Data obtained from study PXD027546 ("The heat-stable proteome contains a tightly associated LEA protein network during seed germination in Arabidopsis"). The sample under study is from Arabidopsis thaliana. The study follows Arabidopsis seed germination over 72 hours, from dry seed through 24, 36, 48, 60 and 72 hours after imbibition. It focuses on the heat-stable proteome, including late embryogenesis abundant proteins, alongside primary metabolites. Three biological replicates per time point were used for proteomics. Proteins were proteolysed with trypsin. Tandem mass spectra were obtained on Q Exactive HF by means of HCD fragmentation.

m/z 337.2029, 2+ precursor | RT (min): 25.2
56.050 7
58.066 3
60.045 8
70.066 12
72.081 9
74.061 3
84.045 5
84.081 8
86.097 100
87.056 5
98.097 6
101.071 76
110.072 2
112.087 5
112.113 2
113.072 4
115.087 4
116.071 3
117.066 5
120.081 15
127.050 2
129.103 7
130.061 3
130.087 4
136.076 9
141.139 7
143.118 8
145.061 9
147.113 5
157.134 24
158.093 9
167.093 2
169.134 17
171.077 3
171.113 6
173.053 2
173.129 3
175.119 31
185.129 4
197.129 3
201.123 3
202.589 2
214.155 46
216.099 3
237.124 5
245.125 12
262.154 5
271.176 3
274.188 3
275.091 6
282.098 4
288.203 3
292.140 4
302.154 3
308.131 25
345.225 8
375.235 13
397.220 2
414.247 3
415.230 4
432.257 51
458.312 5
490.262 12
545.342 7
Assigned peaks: 175.119 y1; 288.203 y2; 345.225 y3; 458.312 y4; 145.061 b2; 216.099 b3; 158.093 y1-NH3; 271.176 y2-NH3; 127.050 b2-H2O; 60.045 a1; 117.066 a2; 86.097 L/I immonium; 112.087 R-NH3 immonium
Candidate sequences:
  SGALGLR | 90%
  GGTLGLR | 5%
Modified residues: none
Molecular formula: C28H52N10O9
Matched intensity: 28%
Bond coverage: 5 of 6
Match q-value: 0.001
Neutral mass: 672.391 Da